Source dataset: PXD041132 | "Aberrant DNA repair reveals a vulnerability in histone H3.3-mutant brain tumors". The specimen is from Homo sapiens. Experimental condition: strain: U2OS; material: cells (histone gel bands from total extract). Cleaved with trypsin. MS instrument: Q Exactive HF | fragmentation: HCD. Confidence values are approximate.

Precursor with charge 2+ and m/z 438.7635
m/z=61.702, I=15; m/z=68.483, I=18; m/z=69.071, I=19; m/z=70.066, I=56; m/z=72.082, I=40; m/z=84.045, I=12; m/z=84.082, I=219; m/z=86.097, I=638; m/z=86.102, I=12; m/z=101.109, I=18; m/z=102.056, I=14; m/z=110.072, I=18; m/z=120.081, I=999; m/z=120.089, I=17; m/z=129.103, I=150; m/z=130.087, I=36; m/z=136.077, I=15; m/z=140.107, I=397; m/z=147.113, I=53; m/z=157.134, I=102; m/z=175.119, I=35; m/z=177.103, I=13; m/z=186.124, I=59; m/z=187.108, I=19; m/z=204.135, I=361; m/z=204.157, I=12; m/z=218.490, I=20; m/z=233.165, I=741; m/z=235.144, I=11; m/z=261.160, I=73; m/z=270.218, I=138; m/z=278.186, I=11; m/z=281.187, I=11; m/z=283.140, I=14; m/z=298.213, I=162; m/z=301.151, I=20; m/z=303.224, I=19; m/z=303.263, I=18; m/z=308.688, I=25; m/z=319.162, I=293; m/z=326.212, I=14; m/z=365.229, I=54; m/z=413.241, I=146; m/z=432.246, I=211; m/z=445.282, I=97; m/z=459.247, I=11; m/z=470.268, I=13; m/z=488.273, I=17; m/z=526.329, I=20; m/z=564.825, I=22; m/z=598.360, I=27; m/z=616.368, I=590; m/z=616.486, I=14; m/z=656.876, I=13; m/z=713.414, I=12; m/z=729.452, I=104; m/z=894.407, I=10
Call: FIK[Propionyl]IDGK
Certainty: 0.65
Could also be: FLK[Propionyl]IDGK [0.25]
Mass alone cannot separate the I and L versions.
Measured neutral mass: 875.512 Da
Explained peaks (top candidate):
147.113	y1
204.135	y2
319.162	y3
432.246	y4
616.368	y5
308.688	y5²⁺
729.452	y6
365.229	y6²⁺
261.160	b2
445.282	b3
129.103	y1-H2O
130.087	y1-NH3
186.124	y2-H2O
187.108	y2-NH3
301.151	y3-H2O
598.360	y5-H2O
233.165	a2
270.218	internal-IK[Propionyl]-CO
298.213	internal-IK[Propionyl]
413.241	internal-K[Propionyl]ID
84.082	immonium K-NH3
86.097	immonium L/I
101.109	immonium K
120.081	immonium F